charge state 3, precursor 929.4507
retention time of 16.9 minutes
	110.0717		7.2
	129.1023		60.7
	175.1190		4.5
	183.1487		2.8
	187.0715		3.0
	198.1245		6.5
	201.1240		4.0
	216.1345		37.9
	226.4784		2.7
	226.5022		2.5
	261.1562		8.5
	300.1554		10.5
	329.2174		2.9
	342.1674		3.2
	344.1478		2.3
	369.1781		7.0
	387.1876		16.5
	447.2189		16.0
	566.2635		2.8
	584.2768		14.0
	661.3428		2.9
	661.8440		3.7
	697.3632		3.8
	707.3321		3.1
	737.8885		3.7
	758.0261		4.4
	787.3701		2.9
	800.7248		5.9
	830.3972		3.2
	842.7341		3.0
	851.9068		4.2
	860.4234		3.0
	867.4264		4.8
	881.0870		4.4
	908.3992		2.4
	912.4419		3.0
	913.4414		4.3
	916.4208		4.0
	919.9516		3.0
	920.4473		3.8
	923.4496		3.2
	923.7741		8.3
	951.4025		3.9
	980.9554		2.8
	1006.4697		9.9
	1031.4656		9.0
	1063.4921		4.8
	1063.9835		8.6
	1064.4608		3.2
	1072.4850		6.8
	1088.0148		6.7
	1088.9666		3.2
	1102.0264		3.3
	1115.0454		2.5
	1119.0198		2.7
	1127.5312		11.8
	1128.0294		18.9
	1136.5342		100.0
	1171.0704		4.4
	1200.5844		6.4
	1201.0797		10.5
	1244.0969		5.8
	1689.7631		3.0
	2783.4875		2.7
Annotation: 261.16 [y2], 447.22 [y4], 584.28 [y5], 697.36 [y6], 860.42 [y7], 661.34 [y11²⁺], 787.37 [y13²⁺], 851.91 [y14²⁺], 916.42 [y15²⁺], 1031.47 [y17²⁺], 1088.01 [y18²⁺], 1136.53 [y19²⁺], 1200.58 [y20²⁺], 1244.10 [y21²⁺], 867.43 [y22³⁺], 187.07 [b2], 300.16 [b3], 387.19 [b4], 1102.03 [b19²⁺], 129.10 [y1-H2O], 566.26 [y5-H2O], 1127.53 [y19-H2O²⁺], 1128.03 [y19-NH3²⁺], 369.18 [b4-H2O], 923.45 [precursor-H2O³⁺], 923.77 [precursor-NH3³⁺], 198.12 [internal SK-H2O], 201.12 [internal LS], 216.13 [internal SK], 329.22 [internal LSK], 110.07 [immonium H], 661.84 [y11²⁺ isotope], 1201.08 [y20²⁺ isotope]
Candidates, best first:
  ADLSKPITEEEHDRYAAYLHGENK | 0.99
Modifications: none
Elemental formula: C121H184N34O42
Monoisotopic mass: 2785.3307 Da
Precursor error: -0.2 ppm
Intensity explained: 77%
Bond coverage: 15 of 23
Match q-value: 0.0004
From protein: Nuclear polyadenylated RNA-binding protein 3 (NAB3, P38996)
Residues: 296-319
Measured neutral mass: 2785.330 Da

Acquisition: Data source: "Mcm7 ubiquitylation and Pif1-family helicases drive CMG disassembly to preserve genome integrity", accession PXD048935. The sample was obtained from Saccharomyces cerevisiae. The proteins had been digested by trypsin. Mass spectrometer used: Orbitrap Exploris 480.